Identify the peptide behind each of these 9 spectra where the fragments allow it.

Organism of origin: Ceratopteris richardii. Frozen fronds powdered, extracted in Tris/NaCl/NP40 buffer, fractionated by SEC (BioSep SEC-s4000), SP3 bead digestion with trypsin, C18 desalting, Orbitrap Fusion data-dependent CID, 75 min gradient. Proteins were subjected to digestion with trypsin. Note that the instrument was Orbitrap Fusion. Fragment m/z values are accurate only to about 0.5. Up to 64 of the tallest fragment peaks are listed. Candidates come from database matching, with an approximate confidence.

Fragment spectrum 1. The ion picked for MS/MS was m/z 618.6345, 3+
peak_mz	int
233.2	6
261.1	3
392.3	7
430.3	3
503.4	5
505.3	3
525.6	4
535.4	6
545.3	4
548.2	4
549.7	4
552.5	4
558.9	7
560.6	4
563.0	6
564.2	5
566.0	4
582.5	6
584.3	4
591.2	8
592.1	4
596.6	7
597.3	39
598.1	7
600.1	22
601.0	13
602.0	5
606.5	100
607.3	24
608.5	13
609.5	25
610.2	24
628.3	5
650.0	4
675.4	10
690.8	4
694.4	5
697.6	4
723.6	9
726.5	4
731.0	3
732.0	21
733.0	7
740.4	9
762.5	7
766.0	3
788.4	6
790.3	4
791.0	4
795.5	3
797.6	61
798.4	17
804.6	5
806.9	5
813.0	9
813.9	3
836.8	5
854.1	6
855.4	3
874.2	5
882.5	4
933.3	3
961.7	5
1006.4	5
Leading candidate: IFKLC[+57.0215]GSPPEDYWNK
Estimated confidence: low, 50%
Assignments:
233.2: a2
797.6: y13++ or b13++

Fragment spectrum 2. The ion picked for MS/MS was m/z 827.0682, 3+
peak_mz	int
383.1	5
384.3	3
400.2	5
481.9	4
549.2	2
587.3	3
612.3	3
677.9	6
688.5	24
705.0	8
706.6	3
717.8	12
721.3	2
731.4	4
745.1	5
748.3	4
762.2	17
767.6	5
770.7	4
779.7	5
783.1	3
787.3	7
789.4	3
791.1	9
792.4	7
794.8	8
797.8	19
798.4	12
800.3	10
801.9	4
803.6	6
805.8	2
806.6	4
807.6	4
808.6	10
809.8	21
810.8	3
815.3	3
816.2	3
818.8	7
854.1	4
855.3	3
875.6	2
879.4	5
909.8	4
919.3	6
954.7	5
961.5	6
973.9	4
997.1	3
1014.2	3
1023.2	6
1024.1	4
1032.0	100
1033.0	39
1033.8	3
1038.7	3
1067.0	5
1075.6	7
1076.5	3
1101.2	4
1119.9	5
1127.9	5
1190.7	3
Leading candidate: AGDSSPEELANAM[+15.9949]QTHGSPVPIVR
Estimated confidence: high, 85%
Calculated mass: 2478.1809 Da; Share of listed intensity explained: 38%; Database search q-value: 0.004
Assignments:
400.2: b5-H2O
688.5: y19+++
705.0: y13++
762.2: y14++
767.6: y7
797.8: y15++
854.1: y16++
961.5: y9
1032.0: y19++
1190.7: y11

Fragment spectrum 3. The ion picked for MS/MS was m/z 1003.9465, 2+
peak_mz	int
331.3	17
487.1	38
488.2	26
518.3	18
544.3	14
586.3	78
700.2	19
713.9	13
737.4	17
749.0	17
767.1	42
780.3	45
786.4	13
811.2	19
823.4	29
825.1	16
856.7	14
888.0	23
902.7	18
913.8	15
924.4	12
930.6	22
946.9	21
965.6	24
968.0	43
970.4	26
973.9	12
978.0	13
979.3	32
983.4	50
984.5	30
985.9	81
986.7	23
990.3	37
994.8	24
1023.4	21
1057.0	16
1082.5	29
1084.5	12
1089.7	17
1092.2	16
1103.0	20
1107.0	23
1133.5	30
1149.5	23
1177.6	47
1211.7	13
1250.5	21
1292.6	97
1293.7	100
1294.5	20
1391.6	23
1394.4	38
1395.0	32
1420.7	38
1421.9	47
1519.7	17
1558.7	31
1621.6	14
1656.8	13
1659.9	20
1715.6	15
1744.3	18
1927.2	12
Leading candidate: ADGDEVQPLVC[+57.0215]DNGSGM[+15.9949]VK
Estimated confidence: moderate, 80%
Assignments:
488.2: b5
823.4: y8
825.1: y15++
983.4: y9
984.5: y9 iso1
994.8: prec-H2O++
1082.5: y10
1292.6: y12
1420.7: y13
1519.7: y14

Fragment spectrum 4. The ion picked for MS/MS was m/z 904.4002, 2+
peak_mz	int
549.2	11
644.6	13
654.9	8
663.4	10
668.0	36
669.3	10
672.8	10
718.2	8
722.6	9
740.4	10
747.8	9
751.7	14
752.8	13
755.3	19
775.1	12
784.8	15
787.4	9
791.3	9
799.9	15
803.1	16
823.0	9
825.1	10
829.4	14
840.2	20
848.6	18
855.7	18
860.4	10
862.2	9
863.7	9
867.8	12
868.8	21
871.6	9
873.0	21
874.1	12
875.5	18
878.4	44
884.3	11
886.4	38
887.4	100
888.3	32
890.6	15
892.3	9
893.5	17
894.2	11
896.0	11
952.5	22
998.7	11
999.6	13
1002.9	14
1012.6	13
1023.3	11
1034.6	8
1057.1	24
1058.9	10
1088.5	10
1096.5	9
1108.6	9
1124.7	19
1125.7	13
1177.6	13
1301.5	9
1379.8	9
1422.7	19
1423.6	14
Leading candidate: no confident match

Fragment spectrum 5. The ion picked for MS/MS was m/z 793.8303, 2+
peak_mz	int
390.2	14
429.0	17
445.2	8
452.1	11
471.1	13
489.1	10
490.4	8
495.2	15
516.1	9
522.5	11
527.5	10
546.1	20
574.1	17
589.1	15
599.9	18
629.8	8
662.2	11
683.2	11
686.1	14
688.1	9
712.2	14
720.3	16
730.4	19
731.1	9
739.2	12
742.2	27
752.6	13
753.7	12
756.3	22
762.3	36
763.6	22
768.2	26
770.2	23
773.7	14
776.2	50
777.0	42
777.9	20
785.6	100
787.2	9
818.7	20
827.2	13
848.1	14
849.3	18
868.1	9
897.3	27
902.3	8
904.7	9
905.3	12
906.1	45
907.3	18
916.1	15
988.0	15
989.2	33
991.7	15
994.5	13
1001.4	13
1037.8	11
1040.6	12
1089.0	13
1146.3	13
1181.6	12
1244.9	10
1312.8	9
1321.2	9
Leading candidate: no peptide assigned

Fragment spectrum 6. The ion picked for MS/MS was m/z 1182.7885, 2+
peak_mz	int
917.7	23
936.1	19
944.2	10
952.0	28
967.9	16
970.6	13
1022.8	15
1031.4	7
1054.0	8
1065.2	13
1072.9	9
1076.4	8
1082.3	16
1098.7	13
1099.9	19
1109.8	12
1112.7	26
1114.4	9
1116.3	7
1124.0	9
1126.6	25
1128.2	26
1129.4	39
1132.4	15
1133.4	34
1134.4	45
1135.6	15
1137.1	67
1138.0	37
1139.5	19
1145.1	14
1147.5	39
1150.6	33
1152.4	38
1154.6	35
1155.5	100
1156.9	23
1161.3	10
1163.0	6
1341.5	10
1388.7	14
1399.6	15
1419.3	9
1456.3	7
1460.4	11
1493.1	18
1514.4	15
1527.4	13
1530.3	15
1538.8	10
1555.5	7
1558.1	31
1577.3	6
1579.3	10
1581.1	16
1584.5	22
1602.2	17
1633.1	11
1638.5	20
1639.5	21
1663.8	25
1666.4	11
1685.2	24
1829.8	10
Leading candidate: unidentified

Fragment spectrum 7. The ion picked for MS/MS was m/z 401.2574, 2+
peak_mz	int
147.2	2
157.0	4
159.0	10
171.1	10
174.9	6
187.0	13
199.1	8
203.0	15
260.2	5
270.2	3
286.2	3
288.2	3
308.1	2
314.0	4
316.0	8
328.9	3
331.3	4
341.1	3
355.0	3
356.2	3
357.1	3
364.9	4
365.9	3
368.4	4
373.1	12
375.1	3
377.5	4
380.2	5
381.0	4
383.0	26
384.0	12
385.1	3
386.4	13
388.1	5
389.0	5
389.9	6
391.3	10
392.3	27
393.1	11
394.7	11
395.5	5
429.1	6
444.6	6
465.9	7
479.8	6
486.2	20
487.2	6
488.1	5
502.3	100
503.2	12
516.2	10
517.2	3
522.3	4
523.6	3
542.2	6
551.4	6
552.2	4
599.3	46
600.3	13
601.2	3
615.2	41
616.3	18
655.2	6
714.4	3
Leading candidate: SDILILK
Estimated confidence: high, 90%
Calculated mass: 800.5008 Da; Share of listed intensity explained: 30%; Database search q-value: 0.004
Assignments:
174.9: a2
203.0: b2
260.2: y2
316.0: b3
356.2: y3-NH3
373.1: y3
392.3: prec-H2O++
429.1: b4
486.2: y4
487.2: y4 iso1
542.2: b5
599.3: y5
600.3: y5 iso1
655.2: b6
714.4: y6

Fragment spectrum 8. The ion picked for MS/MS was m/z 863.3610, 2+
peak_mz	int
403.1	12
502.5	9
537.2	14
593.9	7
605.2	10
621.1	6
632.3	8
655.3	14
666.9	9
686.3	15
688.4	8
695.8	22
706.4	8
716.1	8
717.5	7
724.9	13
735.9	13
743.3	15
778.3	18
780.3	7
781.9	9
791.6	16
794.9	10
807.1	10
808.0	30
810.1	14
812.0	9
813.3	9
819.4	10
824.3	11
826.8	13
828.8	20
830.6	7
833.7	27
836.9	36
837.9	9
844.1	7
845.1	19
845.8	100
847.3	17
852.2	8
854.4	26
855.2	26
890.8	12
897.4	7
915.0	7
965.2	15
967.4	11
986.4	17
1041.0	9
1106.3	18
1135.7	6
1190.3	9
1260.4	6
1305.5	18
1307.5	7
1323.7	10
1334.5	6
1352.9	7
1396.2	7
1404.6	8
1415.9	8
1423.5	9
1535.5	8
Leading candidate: DGYDSC[+57.0215]NGNGPSVVER
Estimated confidence: high, 85%
Calculated mass: 1724.7060 Da; Share of listed intensity explained: 18%; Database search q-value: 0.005
Assignments:
403.1: y3
686.3: y6
695.8: y13++
743.3: y7
794.9: b7-NH3
812.0: b7
852.2: b8-NH3
854.4: prec-H2O++
897.4: y9-NH3
965.2: b9-H2O
1404.6: b14-H2O
1535.5: y14-H2O

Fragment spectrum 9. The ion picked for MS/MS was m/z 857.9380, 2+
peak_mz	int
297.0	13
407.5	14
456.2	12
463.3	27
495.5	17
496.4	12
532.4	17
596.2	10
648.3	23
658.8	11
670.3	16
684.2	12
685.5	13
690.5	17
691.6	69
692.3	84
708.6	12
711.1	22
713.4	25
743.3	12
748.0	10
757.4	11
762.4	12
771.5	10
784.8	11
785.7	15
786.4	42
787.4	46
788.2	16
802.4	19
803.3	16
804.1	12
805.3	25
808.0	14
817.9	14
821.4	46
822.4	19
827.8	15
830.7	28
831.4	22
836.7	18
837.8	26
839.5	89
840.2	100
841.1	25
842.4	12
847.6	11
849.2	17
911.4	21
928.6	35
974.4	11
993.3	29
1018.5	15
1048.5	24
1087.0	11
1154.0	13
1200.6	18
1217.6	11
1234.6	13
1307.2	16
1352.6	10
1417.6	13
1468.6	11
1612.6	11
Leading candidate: none found